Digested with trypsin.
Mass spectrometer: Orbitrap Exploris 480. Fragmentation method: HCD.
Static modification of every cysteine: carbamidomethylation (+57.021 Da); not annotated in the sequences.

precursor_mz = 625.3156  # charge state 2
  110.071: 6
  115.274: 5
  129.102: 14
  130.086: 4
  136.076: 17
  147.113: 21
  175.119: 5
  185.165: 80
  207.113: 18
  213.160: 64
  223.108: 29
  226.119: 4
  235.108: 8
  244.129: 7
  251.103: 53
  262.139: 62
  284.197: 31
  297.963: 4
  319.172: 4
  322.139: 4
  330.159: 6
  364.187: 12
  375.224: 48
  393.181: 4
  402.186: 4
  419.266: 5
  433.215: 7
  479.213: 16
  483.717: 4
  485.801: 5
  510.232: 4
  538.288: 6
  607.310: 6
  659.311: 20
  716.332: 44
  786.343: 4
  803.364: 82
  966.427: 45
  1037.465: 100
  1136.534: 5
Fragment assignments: 175.119 -> y1, 319.172 -> y3, 433.215 -> y4, 659.311 -> y6, 330.159 -> y6 2+, 716.332 -> y7, 803.364 -> y8, 402.186 -> y8 2+, 966.427 -> y9, 483.717 -> y9 2+, 1037.465 -> y10, 1136.534 -> y11, 213.160 -> b2, 284.197 -> b3, 786.343 -> y8-NH3, 393.181 -> y8-H2O 2+, 510.232 -> y10-H2O 2+, 185.165 -> a2, 207.113 -> int. AY-CO, 223.108 -> int. YS-CO, 235.108 -> int. AY, 251.103 -> int. YS, 322.139 -> int. AYS, 136.076 -> immonium Y
ID: LVAYSGPENGSR (prob. 0.90)
Mods: none; Calculated monoisotopic mass: 1248.6099 Da; Error: +5.4 ppm; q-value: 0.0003; Protein match: 4-hydroxyphenylpyruvate dioxygenase (hppD, A0ABY3H4I8); Position in protein: 54-65; Neutral mass: 1248.617 Da; Order not shown by the fragments: P7-E8, G10-S11